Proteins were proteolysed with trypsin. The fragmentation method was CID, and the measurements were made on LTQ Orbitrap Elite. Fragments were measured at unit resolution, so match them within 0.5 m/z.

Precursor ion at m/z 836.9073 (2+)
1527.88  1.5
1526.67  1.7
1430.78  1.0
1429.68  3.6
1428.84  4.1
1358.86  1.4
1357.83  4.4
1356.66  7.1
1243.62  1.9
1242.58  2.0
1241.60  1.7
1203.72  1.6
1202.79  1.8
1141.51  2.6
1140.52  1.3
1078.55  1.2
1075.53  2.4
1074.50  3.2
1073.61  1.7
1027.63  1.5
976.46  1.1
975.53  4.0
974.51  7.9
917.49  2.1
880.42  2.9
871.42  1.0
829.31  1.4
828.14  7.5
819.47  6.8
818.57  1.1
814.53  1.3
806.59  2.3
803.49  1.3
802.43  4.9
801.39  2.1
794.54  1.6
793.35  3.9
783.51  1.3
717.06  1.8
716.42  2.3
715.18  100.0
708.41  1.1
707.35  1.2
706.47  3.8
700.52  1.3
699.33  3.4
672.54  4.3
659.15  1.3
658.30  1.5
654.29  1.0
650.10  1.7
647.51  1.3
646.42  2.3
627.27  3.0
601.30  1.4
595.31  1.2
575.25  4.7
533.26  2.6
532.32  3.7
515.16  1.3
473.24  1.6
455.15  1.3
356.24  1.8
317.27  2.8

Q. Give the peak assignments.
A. 533.26 = y4, 646.42 = y5, 802.43 = y7, 917.49 = y8, 974.51 = y9, 1428.84 = y13, 715.18 = y13++, 699.33 = b6, 871.42 = b8, 828.14 = parent-H2O++, 700.52 = b6 isotope, 803.49 = y7 isotope, 975.53 = y9 isotope, 1429.68 = y13 isotope

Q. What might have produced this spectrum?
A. LMPEEVGDGVLEQEK [99%]

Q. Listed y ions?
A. y4, y5, y7, y8, y9 and y13.

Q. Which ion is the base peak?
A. That peak, m/z 715.18, is y13++: the last 13 residues (PEEVGDGVLEQEK), charge 2+.